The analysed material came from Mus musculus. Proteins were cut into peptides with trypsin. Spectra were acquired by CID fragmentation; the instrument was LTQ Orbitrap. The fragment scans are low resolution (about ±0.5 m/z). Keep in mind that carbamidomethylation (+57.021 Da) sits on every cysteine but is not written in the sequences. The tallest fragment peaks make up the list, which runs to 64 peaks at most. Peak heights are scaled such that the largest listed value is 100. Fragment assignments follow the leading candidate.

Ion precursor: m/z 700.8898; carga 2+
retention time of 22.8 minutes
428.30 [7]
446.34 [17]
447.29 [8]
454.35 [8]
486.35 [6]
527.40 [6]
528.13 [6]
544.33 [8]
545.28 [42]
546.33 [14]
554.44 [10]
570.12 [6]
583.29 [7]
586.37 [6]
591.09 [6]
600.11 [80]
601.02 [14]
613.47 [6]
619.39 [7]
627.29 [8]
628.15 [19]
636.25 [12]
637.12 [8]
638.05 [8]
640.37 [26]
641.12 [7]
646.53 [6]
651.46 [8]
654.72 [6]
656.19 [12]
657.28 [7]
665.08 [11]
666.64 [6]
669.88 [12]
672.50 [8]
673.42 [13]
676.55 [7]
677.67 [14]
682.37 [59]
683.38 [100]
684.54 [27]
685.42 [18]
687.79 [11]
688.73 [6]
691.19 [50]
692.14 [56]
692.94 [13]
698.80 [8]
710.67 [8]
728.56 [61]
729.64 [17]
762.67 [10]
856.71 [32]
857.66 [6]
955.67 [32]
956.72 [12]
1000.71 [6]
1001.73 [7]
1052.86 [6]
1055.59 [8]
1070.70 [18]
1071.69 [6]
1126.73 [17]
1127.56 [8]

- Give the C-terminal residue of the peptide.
  The residue is lysine (K).

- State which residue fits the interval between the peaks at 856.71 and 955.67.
  Subtraction gives 98.96, which matches the residue mass of valine (V) (99.07).

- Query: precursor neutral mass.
  From (m/z − 1.00728) × 2 we get 1399.765 Da.

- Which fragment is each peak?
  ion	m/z
y7	728.56
y8 +K	856.71
y9 +V	955.67
y10 +D	1070.70
y11²⁺ +K	600.11
b4	446.34
b5 +V	545.28
b6 +K	673.42
b10	1055.59
b11 +A	1126.73
b12²⁺ +Q	628.15
y6-H2O	613.47
b4-H2O	428.30
b5-H2O	527.40
p-H2O²⁺	692.14
b5 13C	546.33
y7 13C	729.64
y8 13C	857.66
y9 13C	956.72
y10 13C	1071.69
b11 13C	1127.56

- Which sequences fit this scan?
  SDKDVKPTALAQK, confident, 99%

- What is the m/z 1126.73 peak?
  m/z 1126.73 corresponds to b11, i.e. the first 11 residues (SDKDVKPTALA), charge 1+.

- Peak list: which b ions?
  b4, b5, b6, b10, b11 and b12.

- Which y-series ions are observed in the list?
  y7, y8, y9, y10 and y11.